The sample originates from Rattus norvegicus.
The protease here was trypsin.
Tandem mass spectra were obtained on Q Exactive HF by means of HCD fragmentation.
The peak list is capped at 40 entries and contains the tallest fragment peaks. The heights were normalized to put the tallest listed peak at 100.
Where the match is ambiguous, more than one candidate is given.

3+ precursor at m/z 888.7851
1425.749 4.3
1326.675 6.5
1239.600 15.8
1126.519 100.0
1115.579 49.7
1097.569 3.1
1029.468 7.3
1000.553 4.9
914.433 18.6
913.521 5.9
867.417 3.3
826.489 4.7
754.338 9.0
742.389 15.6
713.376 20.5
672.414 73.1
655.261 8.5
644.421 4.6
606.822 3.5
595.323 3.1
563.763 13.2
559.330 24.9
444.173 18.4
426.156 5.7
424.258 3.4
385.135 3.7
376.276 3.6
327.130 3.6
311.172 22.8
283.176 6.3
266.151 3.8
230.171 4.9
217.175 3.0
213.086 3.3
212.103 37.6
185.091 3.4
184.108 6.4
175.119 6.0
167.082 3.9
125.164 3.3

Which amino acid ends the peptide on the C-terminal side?
R (arginine).

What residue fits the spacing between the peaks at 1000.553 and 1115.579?
That is a gap of 115.026, so it matches aspartate (D) (residue mass 115.027).

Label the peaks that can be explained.
175.119	y1+
595.323	y5+
742.389	y6+
914.433	y8+
1029.468	y9+
1126.519	y10+
563.763	y10++
1239.600	y11+
559.330	b3+
672.414	b4+
826.489	b6+
913.521	b7+
1000.553	b8+
1115.579	b9+
1326.675	b11+
1425.749	b12+
867.417	y16-H2O++
1097.569	b9-H2O+
644.421	a4+
184.108	internal-PN-CO
185.091	internal-DP-CO
212.103	internal-PN
213.086	internal-DP
311.172	internal-PNV
327.130	internal-DPN
385.135	internal-PDGD
424.258	internal-PNVI
444.173	internal-PGSSD
230.171	cleaved tag

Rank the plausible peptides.
(+229.16)-SLEIPGSSDPNVIPDGDFSSFVR
Certainty: high
Could also be: n/a

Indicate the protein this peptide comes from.
Complement C4 (C4, P08649), residues 952 to 974; it is shared, with other genes numbering 2.

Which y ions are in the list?
y1, y5, y6, y8, y9, y10 and y11.